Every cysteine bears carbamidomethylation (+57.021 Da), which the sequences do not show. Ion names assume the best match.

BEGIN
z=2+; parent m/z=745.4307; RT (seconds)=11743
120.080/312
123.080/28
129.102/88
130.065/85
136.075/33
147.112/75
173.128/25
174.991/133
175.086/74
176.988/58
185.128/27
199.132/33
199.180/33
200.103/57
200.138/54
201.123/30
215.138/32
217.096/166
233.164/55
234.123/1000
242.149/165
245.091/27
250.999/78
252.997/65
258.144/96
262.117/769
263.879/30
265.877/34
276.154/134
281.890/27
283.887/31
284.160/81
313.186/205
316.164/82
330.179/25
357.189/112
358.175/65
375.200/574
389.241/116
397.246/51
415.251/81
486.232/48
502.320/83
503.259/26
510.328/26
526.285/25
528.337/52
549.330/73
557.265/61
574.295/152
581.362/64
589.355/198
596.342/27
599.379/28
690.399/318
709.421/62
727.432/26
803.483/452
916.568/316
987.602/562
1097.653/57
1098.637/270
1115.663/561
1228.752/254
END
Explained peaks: 147.112 [y1 +K], 276.154 [y2 +E], 389.241 [y3 +I], 502.320 [y4 +L], 589.355 [y5 +S], 690.399 [y6 +T], 803.483 [y7 +L], 916.568 [y8 +I], 987.602 [y9 +A], 1115.663 [y10 +Q], 1228.752 [y11 +I], 262.117 [b2 +NF], 375.200 [b3 +I], 503.259 [b4 +Q], 574.295 [b5 +A], 129.102 [y1-H2O], 258.144 [y2-H2O], 1097.653 [y10-H2O], 1098.637 [y10-NH3], 549.330 [y10-H2O²⁺], 245.091 [b2-NH3], 357.189 [b3-H2O], 358.175 [b3-NH3], 486.232 [b4-NH3], 557.265 [b5-NH3], 234.123 [a2], 173.128 [internal-SL-CO], 185.128 [internal-AI], 200.103 [internal-QA], 201.123 [internal-SL], 215.138 [internal-LT], 242.149 [internal-IQ], 313.186 [internal-IQA], 415.251 [internal-ILTS], 120.080 [imm F]
What it could be:
* NFIQAILTSLIEK (0.99)
Elemental formula: C69H116N16O20; Calculated mass: 1488.8552 Da; Precursor error: -5.6 ppm; Protein: Transformation/transcription domain-associated protein (TRRAP, Q9Y4A5); Position in protein: 2345-2357; Taxon: Homo sapiens

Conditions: Sampled organism(s): Homo sapiens. Experimental condition: run type: fraction series; strain: HEK293; material: cells; dose: 1 mg peptide; fraction: 03. Protein digestion was performed with trypsin. Spectra were acquired by HCD fragmentation.